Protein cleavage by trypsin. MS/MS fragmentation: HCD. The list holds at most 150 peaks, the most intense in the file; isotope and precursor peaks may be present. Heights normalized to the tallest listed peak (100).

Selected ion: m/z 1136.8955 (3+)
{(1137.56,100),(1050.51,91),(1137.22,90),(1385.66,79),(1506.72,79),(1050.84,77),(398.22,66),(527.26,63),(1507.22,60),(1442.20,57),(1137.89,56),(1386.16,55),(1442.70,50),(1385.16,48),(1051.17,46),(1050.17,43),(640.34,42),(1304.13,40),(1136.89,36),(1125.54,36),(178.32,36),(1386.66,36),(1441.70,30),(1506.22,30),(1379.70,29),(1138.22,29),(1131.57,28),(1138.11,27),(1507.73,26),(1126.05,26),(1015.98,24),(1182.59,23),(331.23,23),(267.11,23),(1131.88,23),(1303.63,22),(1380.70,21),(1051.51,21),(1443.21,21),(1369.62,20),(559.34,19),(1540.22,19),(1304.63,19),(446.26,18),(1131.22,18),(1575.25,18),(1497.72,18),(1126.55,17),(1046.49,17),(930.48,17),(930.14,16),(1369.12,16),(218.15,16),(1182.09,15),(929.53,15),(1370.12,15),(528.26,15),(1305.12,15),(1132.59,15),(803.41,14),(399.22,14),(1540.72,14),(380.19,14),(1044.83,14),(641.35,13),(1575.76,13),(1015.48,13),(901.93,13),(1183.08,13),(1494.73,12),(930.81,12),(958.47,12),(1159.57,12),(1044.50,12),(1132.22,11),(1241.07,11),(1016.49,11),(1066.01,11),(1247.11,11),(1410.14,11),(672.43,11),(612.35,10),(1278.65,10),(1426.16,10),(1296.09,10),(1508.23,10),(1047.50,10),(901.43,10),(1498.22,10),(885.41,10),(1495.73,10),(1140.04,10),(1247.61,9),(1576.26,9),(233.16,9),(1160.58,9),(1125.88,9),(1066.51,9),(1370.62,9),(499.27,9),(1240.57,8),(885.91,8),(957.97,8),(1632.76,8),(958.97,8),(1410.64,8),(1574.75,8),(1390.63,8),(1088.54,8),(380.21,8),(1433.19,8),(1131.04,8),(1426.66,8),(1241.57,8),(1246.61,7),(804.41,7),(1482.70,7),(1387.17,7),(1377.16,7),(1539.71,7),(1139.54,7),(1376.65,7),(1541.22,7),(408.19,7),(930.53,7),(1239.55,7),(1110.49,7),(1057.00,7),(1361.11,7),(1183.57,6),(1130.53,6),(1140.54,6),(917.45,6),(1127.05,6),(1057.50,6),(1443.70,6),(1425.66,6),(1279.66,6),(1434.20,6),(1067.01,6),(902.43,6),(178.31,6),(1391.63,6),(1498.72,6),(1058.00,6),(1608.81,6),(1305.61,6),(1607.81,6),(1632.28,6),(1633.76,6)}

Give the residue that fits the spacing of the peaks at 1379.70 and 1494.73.
Delta = 115.03; match: aspartate (D) (residue mass 115.03).

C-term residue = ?
Lysine, i.e. K.

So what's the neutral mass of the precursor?
In daltons, 3407.665, from (m/z − 1.00728) × 3.

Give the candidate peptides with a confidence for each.
FLHEIYNEIGGRNEELDTFSDQEILDLAK
How sure: firm, 99%

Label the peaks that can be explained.
218.15 is y2+; 233.16 is a2+; 267.11 is int HE; 331.23 is y3+; 380.19 is int LHE; 380.21 is b3-H2O+; 398.22 is b3+; 399.22 is b3+ isotope; 446.26 is y4+; 499.27 is a4+; 527.26 is b4+; 528.26 is b4+ isotope; 559.34 is y5+; 612.35 is a5+; 640.34 is b5+; 641.35 is b5+ isotope; 672.43 is y6+; 803.41 is b6+; 804.41 is b6+ isotope; 901.43 is b15++; 901.93 is b15++ isotope; 902.43 is b15++ 2nd isotope; 917.45 is b7+; 929.53 is y8+; 930.53 is y8+ isotope; 957.97 is b16++; 958.47 is b16++ isotope; 958.97 is b16++ 2nd isotope; 1015.48 is b17++; 1015.98 is b17++ isotope; 1016.49 is b17++ 2nd isotope; 1046.49 is b8+; 1047.50 is b8+ isotope; 1050.17 is y27+++; 1050.51 is y27+++ isotope; 1050.84 is y27+++ 2nd isotope; 1051.17 is y27+++ 3rd isotope; 1057.00 is b18-H2O++; 1057.50 is b18-H2O++ isotope; 1058.00 is b18-H2O++ 2nd isotope; 1066.01 is b18++; 1066.51 is b18++ isotope; 1067.01 is b18++ 2nd isotope; 1125.54 is y20++; 1126.05 is y20++ isotope; 1126.55 is y20++ 2nd isotope; 1127.05 is y20++ 3rd isotope; 1130.53 is b19-H2O++; 1131.04 is b19-H2O++ isotope; 1131.22 is precursor-NH3+++; 1136.89 is precursor+++; 1137.22 is precursor+++ isotope; 1137.56 is precursor+++ 2nd isotope; 1137.89 is precursor+++ 3rd isotope; 1139.54 is b19++; 1140.04 is b19++ isotope; 1140.54 is b19++ 2nd isotope; 1159.57 is b9+; 1160.58 is b9+ isotope; 1182.09 is y21++; 1182.59 is y21++ isotope; 1183.08 is y21++ 2nd isotope; 1240.57 is b21++; 1241.07 is b21++ isotope; 1241.57 is b21++ 2nd isotope; 1246.61 is y22++; 1247.11 is y22++ isotope; 1247.61 is y22++ 2nd isotope; 1278.65 is y11+; 1279.66 is y11+ isotope; 1296.09 is b22-NH3++; 1303.63 is y23++; 1304.13 is y23++ isotope; 1304.63 is y23++ 2nd isotope; 1369.12 is b23++; 1369.62 is b23++ isotope; 1370.12 is b23++ 2nd isotope; 1370.62 is b23++ 3rd isotope; 1376.65 is y24-NH3++; 1377.16 is y24-NH3++ isotope; 1379.70 is y12+; 1380.70 is y12+ isotope; 1385.16 is y24++; 1385.66 is y24++ isotope; 1386.16 is y24++ 2nd isotope; 1386.66 is y24++ 3rd isotope; 1425.66 is b24++; 1426.16 is b24++ isotope; 1426.66 is b24++ 2nd isotope; 1433.19 is y25-NH3++; 1441.70 is y25++; 1442.20 is y25++ isotope; 1442.70 is y25++ 2nd isotope; 1443.21 is y25++ 3rd isotope; 1494.73 is y13+; 1495.73 is y13+ isotope; 1497.72 is y26-NH3++; 1498.22 is y26-NH3++ isotope; 1498.72 is y26-NH3++ 2nd isotope; 1506.22 is y26++; 1506.72 is y26++ isotope; 1507.22 is y26++ 2nd isotope; 1507.73 is y26++ 3rd isotope; 1539.71 is b26++; 1540.22 is b26++ isotope; 1540.72 is b26++ 2nd isotope; 1541.22 is b26++ 3rd isotope; 1574.75 is y27++; 1575.25 is y27++ isotope; 1575.76 is y27++ 2nd isotope; 1576.26 is y27++ 3rd isotope; 1607.81 is y14+; 1608.81 is y14+ isotope